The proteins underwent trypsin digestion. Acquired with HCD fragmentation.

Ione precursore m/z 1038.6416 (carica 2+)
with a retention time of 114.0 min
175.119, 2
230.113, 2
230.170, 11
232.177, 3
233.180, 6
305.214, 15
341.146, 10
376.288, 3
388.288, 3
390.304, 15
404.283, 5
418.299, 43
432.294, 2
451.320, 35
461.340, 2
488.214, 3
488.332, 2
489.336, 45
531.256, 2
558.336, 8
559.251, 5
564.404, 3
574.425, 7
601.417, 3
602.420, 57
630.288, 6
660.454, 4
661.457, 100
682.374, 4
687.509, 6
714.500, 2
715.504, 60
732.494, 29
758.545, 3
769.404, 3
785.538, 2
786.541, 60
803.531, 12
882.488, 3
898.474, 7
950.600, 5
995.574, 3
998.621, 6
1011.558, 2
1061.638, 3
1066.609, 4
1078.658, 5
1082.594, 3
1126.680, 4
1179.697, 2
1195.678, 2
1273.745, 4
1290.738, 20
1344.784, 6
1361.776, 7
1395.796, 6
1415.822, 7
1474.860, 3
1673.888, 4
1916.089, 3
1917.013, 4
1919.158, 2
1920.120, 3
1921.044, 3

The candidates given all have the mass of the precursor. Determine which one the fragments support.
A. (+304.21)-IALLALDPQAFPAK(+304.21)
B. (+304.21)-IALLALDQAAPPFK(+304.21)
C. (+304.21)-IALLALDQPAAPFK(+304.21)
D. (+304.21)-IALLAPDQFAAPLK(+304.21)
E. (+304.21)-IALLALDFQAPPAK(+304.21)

Best fit: D
The b and y ions that match come to 9 for A, 9 for B, 9 for C, 20 for D and 9 for E.

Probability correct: 0.99
Matched peaks: 305.214: cleaved tag; 341.146: int. PDQ; 390.304: a1; 418.299: b1; 451.320: y1; 461.340: a2; 488.214: int. PDQF; 489.336: b2; 559.251: int. PDQFA; 564.404: y2; 574.425: a3; 602.420: b3; 630.288: int. PDQFAA; 661.457: y3; 687.509: a4; 715.504: b4; 732.494: y4; 758.545: a5; 786.541: b5; 803.531: y5; 950.600: y6; 998.621: b7; 1061.638: y7-NH3; 1078.658: y7; 1126.680: b8; 1273.745: b9; 1290.738: y9; 1344.784: b10; 1361.776: y10; 1415.822: b11; 1474.860: y11